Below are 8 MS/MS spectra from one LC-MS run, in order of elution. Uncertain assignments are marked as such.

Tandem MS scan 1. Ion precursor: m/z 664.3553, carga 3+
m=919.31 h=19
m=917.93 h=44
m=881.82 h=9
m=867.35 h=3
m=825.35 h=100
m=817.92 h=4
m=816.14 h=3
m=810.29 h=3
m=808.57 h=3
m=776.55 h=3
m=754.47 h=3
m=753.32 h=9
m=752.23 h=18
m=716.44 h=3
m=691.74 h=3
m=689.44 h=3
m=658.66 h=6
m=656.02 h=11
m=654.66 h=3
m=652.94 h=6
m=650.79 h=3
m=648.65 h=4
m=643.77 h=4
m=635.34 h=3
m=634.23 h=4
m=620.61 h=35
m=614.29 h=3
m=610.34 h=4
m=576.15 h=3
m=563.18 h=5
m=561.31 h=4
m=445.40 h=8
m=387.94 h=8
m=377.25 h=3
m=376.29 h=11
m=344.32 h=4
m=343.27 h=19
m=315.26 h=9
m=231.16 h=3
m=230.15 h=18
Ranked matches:
* (tmt)-LPSSPVYEDAASFK(tmt) with a sodium ion in place of a proton (+21.982 Da) (unlocalised) (confidence 0.90)
Observed mass: 1990.044 Da
Fragment matches:
m=919.31 h=19 [?]
m=917.93 h=44 [?]
m=881.82 h=9 [?]
m=867.35 h=3 [y6+]
m=825.35 h=100 [y13++]
m=817.92 h=4 [?]
m=816.14 h=3 [?]
m=810.29 h=3 [?]
m=808.57 h=3 [b13++]
m=776.55 h=3 [y12++]
m=754.47 h=3 [?]
m=753.32 h=9 [y5+ isotope]
m=752.23 h=18 [y5+]
m=716.44 h=3 [?]
m=691.74 h=3 [?]
m=689.44 h=3 [y10++]
m=658.66 h=6 [?]
m=656.02 h=11 [b10++]
m=654.66 h=3 [?]
m=652.94 h=6 [?]
m=650.79 h=3 [?]
m=648.65 h=4 [?]
m=643.77 h=4 [?]
m=635.34 h=3 [?]
m=634.23 h=4 [?]
m=620.61 h=35 [b9++]
m=614.29 h=3 [b4+]
m=610.34 h=4 [y3+]
m=576.15 h=3 [?]
m=563.18 h=5 [?]
m=561.31 h=4 [?]
m=445.40 h=8 [?]
m=387.94 h=8 [?]
m=377.25 h=3 [y1+ isotope]
m=376.29 h=11 [y1+]
m=344.32 h=4 [?]
m=343.27 h=19 [b1+]
m=315.26 h=9 [a1+]
m=231.16 h=3 [?]
m=230.15 h=18 [?]

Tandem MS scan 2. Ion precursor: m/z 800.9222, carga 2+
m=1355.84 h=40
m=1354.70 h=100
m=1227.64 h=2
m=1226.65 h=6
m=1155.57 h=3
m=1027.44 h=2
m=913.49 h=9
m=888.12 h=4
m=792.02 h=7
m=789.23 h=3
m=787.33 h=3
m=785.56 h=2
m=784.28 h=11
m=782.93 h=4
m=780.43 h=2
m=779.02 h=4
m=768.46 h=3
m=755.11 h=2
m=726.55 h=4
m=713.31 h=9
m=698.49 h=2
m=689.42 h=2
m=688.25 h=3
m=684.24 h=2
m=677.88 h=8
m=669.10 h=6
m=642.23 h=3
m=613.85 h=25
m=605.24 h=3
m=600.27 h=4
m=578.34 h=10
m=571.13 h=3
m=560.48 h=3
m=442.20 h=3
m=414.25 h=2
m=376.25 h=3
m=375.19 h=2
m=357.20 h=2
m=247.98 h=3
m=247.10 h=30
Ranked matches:
* (tmt)-ALWLAENQAQPM (confidence 0.99)
Calculated mass: 1599.8282 Da
Bond coverage: 9 of 11
Observed mass: 1599.830 Da
Peptide ends: one end was not made by the enzyme
Fragment matches:
m=1355.84 h=40 [b10+ isotope]
m=1354.70 h=100 [b10+]
m=1227.64 h=2 [b9+ isotope]
m=1226.65 h=6 [b9+]
m=1155.57 h=3 [b8+]
m=1027.44 h=2 [b7+]
m=913.49 h=9 [b6+]
m=888.12 h=4 [?]
m=792.02 h=7 [prec-H2O++]
m=789.23 h=3 [?]
m=787.33 h=3 [?]
m=785.56 h=2 [?]
m=784.28 h=11 [b5+]
m=782.93 h=4 [?]
m=780.43 h=2 [?]
m=779.02 h=4 [?]
m=768.46 h=3 [?]
m=755.11 h=2 [?]
m=726.55 h=4 [?]
m=713.31 h=9 [b4+]
m=698.49 h=2 [?]
m=689.42 h=2 [?]
m=688.25 h=3 [y6+]
m=684.24 h=2 [?]
m=677.88 h=8 [?]
m=669.10 h=6 [?]
m=642.23 h=3 [?]
m=613.85 h=25 [?]
m=605.24 h=3 [?]
m=600.27 h=4 [b3+]
m=578.34 h=10 [?]
m=571.13 h=3 [?]
m=560.48 h=3 [?]
m=442.20 h=3 [?]
m=414.25 h=2 [b2+]
m=376.25 h=3 [?]
m=375.19 h=2 [y3+]
m=357.20 h=2 [?]
m=247.98 h=3 [?]
m=247.10 h=30 [y2+]

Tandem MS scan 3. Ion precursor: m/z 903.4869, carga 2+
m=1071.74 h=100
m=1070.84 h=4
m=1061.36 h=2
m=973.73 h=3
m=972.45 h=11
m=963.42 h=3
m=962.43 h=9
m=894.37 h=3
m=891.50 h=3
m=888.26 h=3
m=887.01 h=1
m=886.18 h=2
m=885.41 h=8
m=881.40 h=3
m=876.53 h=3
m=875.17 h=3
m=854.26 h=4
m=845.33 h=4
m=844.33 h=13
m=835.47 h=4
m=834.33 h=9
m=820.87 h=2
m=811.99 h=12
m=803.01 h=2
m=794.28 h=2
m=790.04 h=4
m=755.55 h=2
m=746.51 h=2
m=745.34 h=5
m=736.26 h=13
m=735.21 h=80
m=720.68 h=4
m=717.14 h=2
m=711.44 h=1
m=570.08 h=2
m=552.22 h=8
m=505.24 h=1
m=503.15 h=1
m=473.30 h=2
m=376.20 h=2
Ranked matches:
* (tmt)-C(cam)IELVQVPGQSSIF (confidence 0.90)
Calculated mass: 1804.9596 Da
Bond coverage: 4 of 13
Observed mass: 1804.959 Da
Peptide ends: one end was not made by the enzyme
Fragment matches:
m=1071.74 h=100 [b7+]
m=1070.84 h=4 [?]
m=1061.36 h=2 [y10+]
m=973.73 h=3 [?]
m=972.45 h=11 [b6+]
m=963.42 h=3 [y9+ isotope]
m=962.43 h=9 [y9+]
m=894.37 h=3 [prec-H2O++]
m=891.50 h=3 [?]
m=888.26 h=3 [?]
m=887.01 h=1 [?]
m=886.18 h=2 [?]
m=885.41 h=8 [?]
m=881.40 h=3 [?]
m=876.53 h=3 [?]
m=875.17 h=3 [?]
m=854.26 h=4 [?]
m=845.33 h=4 [b5+ isotope]
m=844.33 h=13 [b5+]
m=835.47 h=4 [y8+ isotope]
m=834.33 h=9 [y8+]
m=820.87 h=2 [?]
m=811.99 h=12 [?]
m=803.01 h=2 [?]
m=794.28 h=2 [?]
m=790.04 h=4 [?]
m=755.55 h=2 [?]
m=746.51 h=2 [b4+ isotope]
m=745.34 h=5 [b4+]
m=736.26 h=13 [y7+ isotope]
m=735.21 h=80 [y7+]
m=720.68 h=4 [?]
m=717.14 h=2 [?]
m=711.44 h=1 [?]
m=570.08 h=2 [?]
m=552.22 h=8 [?]
m=505.24 h=1 [?]
m=503.15 h=1 [?]
m=473.30 h=2 [?]
m=376.20 h=2 [?]

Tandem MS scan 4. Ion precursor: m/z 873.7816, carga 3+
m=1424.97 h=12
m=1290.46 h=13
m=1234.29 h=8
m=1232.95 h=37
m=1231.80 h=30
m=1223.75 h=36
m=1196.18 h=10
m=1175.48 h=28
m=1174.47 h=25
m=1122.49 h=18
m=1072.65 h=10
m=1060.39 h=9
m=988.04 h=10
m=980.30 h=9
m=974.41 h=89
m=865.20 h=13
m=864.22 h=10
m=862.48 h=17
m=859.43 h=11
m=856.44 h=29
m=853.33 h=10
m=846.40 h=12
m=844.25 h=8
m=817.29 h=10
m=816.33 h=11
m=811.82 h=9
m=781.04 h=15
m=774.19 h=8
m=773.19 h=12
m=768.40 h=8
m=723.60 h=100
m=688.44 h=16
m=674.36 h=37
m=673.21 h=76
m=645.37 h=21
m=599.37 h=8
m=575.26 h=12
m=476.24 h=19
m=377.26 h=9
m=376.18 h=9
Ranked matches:
* (tmt)-FVVIQNEDLGPASPLDSTFYR with a sodium ion in place of a proton (+21.982 Da); the site is not settled (confidence 0.40)
* none of these (confidence 0.60)
Observed mass: 2618.323 Da
Fragment matches:
m=1424.97 h=12 [?]
m=1290.46 h=13 [?]
m=1234.29 h=8 [?]
m=1232.95 h=37 [?]
m=1231.80 h=30 [?]
m=1223.75 h=36 [?]
m=1196.18 h=10 [?]
m=1175.48 h=28 [?]
m=1174.47 h=25 [?]
m=1122.49 h=18 [y20++]
m=1072.65 h=10 [y19++]
m=1060.39 h=9 [?]
m=988.04 h=10 [?]
m=980.30 h=9 [y8-H2O+]
m=974.41 h=89 [b16++]
m=865.20 h=13 [?]
m=864.22 h=10 [?]
m=862.48 h=17 [?]
m=859.43 h=11 [?]
m=856.44 h=29 [?]
m=853.33 h=10 [?]
m=846.40 h=12 [?]
m=844.25 h=8 [?]
m=817.29 h=10 [?]
m=816.33 h=11 [b5+]
m=811.82 h=9 [b13++]
m=781.04 h=15 [y14++]
m=774.19 h=8 [?]
m=773.19 h=12 [?]
m=768.40 h=8 [b12++]
m=723.60 h=100 [b11-H2O++]
m=688.44 h=16 [b4+]
m=674.36 h=37 [y5+ isotope]
m=673.21 h=76 [y5+]
m=645.37 h=21 [?]
m=599.37 h=8 [?]
m=575.26 h=12 [b3+]
m=476.24 h=19 [b2+]
m=377.26 h=9 [?]
m=376.18 h=9 [?]

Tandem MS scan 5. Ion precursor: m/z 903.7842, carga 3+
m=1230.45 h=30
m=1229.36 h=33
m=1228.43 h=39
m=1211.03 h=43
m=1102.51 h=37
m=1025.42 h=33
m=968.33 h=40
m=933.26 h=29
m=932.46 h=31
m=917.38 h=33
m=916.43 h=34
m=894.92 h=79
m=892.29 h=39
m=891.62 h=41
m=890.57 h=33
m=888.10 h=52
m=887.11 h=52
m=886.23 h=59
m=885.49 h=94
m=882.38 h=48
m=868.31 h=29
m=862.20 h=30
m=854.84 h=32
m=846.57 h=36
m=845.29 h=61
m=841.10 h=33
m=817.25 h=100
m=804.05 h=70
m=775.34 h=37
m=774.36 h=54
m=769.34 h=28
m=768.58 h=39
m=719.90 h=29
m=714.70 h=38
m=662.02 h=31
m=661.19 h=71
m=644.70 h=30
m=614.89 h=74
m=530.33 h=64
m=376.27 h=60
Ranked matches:
* (tmt)-QGNC(cam)QPTNVSEYNAAALMELLR as its M+1 isotope (confidence 0.90)
Calculated mass: 2707.3261 Da
Bond coverage: 8 of 21
Observed mass: 2708.331 Da (M+1 peak)
Fragment matches:
m=1230.45 h=30 [?]
m=1229.36 h=33 [b9+ isotope]
m=1228.43 h=39 [b9+]
m=1211.03 h=43 [b20++]
m=1102.51 h=37 [?]
m=1025.42 h=33 [?]
m=968.33 h=40 [b16++]
m=933.26 h=29 [?]
m=932.46 h=31 [b15++]
m=917.38 h=33 [?]
m=916.43 h=34 [y8+]
m=894.92 h=79 [?]
m=892.29 h=39 [?]
m=891.62 h=41 [?]
m=890.57 h=33 [?]
m=888.10 h=52 [?]
m=887.11 h=52 [?]
m=886.23 h=59 [?]
m=885.49 h=94 [?]
m=882.38 h=48 [?]
m=868.31 h=29 [?]
m=862.20 h=30 [?]
m=854.84 h=32 [?]
m=846.57 h=36 [?]
m=845.29 h=61 [y7+]
m=841.10 h=33 [?]
m=817.25 h=100 [b5+]
m=804.05 h=70 [?]
m=775.34 h=37 [?]
m=774.36 h=54 [y6+]
m=769.34 h=28 [?]
m=768.58 h=39 [?]
m=719.90 h=29 [?]
m=714.70 h=38 [?]
m=662.02 h=31 [y5+ isotope]
m=661.19 h=71 [y5+]
m=644.70 h=30 [?]
m=614.89 h=74 [?]
m=530.33 h=64 [y4+]
m=376.27 h=60 [?]

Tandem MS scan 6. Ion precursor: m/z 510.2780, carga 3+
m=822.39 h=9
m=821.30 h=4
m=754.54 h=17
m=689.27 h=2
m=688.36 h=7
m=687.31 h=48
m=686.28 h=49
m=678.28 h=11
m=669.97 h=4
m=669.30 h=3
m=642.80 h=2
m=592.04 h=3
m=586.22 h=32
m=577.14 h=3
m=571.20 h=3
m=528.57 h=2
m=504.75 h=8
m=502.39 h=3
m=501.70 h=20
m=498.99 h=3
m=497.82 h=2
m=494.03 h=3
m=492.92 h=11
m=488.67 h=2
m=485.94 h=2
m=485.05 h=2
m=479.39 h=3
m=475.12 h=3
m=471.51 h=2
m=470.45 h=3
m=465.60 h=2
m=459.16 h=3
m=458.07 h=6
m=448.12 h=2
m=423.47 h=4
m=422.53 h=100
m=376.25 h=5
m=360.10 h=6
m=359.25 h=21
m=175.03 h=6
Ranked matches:
* (tmt)-EVLDSFLDLAR and a sodium ion in place of a proton (+21.982 Da), position not fixed by the fragments (confidence 0.85)
* none of these (confidence 0.15)
Observed mass: 1527.812 Da
Fragment matches:
m=822.39 h=9 [?]
m=821.30 h=4 [?]
m=754.54 h=17 [?]
m=689.27 h=2 [?]
m=688.36 h=7 [?]
m=687.31 h=48 [?]
m=686.28 h=49 [b4+]
m=678.28 h=11 [b10++]
m=669.97 h=4 [?]
m=669.30 h=3 [?]
m=642.80 h=2 [?]
m=592.04 h=3 [?]
m=586.22 h=32 [y10++ or b8++]
m=577.14 h=3 [?]
m=571.20 h=3 [b3+]
m=528.57 h=2 [?]
m=504.75 h=8 [?]
m=502.39 h=3 [?]
m=501.70 h=20 [?]
m=498.99 h=3 [?]
m=497.82 h=2 [?]
m=494.03 h=3 [?]
m=492.92 h=11 [?]
m=488.67 h=2 [?]
m=485.94 h=2 [?]
m=485.05 h=2 [?]
m=479.39 h=3 [?]
m=475.12 h=3 [?]
m=471.51 h=2 [?]
m=470.45 h=3 [?]
m=465.60 h=2 [?]
m=459.16 h=3 [?]
m=458.07 h=6 [b2+]
m=448.12 h=2 [?]
m=423.47 h=4 [?]
m=422.53 h=100 [y7++]
m=376.25 h=5 [?]
m=360.10 h=6 [?]
m=359.25 h=21 [y3+ or b1+]
m=175.03 h=6 [y1+]

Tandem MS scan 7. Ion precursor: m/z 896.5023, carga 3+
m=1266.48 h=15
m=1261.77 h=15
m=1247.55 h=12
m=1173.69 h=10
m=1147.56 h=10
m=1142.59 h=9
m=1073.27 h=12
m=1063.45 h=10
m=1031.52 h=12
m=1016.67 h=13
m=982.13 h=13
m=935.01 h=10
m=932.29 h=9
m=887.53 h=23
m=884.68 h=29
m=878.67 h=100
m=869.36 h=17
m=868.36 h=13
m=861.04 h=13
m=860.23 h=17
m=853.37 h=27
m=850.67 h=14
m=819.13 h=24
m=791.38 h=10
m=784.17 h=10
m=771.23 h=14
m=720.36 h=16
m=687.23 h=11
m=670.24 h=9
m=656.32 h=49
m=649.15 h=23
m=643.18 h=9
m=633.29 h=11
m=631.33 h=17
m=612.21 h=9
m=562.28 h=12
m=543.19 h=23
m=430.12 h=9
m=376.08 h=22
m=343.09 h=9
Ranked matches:
* (tmt)-ISLLPNDEDSLPPLLVASGEK(tmt) and a sodium ion in place of a proton (+21.982 Da), position not fixed by the fragments (confidence 0.90)
Observed mass: 2686.485 Da
Fragment matches:
m=1266.48 h=15 [?]
m=1261.77 h=15 [?]
m=1247.55 h=12 [?]
m=1173.69 h=10 [?]
m=1147.56 h=10 [b20-H2O++]
m=1142.59 h=9 [y9+]
m=1073.27 h=12 [y18++]
m=1063.45 h=10 [b18++]
m=1031.52 h=12 [?]
m=1016.67 h=13 [y17++]
m=982.13 h=13 [?]
m=935.01 h=10 [b15++]
m=932.29 h=9 [y7+]
m=887.53 h=23 [?]
m=884.68 h=29 [?]
m=878.67 h=100 [b14++]
m=869.36 h=17 [b14-H2O++]
m=868.36 h=13 [?]
m=861.04 h=13 [?]
m=860.23 h=17 [?]
m=853.37 h=27 [y14++]
m=850.67 h=14 [?]
m=819.13 h=24 [y6+]
m=791.38 h=10 [?]
m=784.17 h=10 [?]
m=771.23 h=14 [?]
m=720.36 h=16 [y5+ or y12++]
m=687.23 h=11 [?]
m=670.24 h=9 [?]
m=656.32 h=49 [b4+]
m=649.15 h=23 [y4+]
m=643.18 h=9 [?]
m=633.29 h=11 [?]
m=631.33 h=17 [?]
m=612.21 h=9 [?]
m=562.28 h=12 [y3+]
m=543.19 h=23 [b3+]
m=430.12 h=9 [b2+]
m=376.08 h=22 [y1+]
m=343.09 h=9 [b1+]

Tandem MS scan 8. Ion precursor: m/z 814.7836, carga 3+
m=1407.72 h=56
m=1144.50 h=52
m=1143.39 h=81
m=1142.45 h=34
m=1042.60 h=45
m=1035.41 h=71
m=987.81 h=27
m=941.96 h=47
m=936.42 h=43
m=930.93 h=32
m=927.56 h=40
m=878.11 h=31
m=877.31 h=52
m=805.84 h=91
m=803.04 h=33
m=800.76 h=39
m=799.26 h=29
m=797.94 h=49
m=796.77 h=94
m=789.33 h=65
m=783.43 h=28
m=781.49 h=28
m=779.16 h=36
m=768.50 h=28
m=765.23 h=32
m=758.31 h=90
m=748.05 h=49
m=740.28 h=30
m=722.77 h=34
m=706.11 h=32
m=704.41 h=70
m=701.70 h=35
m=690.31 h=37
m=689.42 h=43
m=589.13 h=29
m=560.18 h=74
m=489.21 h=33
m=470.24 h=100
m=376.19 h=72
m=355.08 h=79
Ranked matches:
* (tmt)-ETETVFVPVIQAGMEALK(tmt) plus a sodium ion in place of a proton (+21.982 Da), site not determined (confidence 0.90)
Observed mass: 2441.329 Da
Fragment matches:
m=1407.72 h=56 [y11+]
m=1144.50 h=52 [?]
m=1143.39 h=81 [?]
m=1142.45 h=34 [?]
m=1042.60 h=45 [y17++]
m=1035.41 h=71 [b7+]
m=987.81 h=27 [?]
m=941.96 h=47 [b15++]
m=936.42 h=43 [b6+]
m=930.93 h=32 [?]
m=927.56 h=40 [y15++]
m=878.11 h=31 [?]
m=877.31 h=52 [y14++]
m=805.84 h=91 [?]
m=803.04 h=33 [?]
m=800.76 h=39 [b13++]
m=799.26 h=29 [?]
m=797.94 h=49 [?]
m=796.77 h=94 [?]
m=789.33 h=65 [b5+]
m=783.43 h=28 [?]
m=781.49 h=28 [?]
m=779.16 h=36 [?]
m=768.50 h=28 [?]
m=765.23 h=32 [?]
m=758.31 h=90 [?]
m=748.05 h=49 [?]
m=740.28 h=30 [?]
m=722.77 h=34 [?]
m=706.11 h=32 [?]
m=704.41 h=70 [y11++]
m=701.70 h=35 [?]
m=690.31 h=37 [?]
m=689.42 h=43 [?]
m=589.13 h=29 [b3+]
m=560.18 h=74 [y3+]
m=489.21 h=33 [y2+]
m=470.24 h=100 [?]
m=376.19 h=72 [y1+]
m=355.08 h=79 [?]

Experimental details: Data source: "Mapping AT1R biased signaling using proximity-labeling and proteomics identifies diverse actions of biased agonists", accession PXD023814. Species sampled: Homo sapiens. Sample details: material: cells (streptavidin-enriched proximity-labeled proteins); genotype: doxycycline-inducible AT1R-APEX overexpression; extract: biotin-streptavidin enrichment; method: TMT multiplexed labeling, Orbitrap. Digestion protease: trypsin. Fragmentation by CID. Fragments were measured at unit resolution, so match them within 0.5 m/z.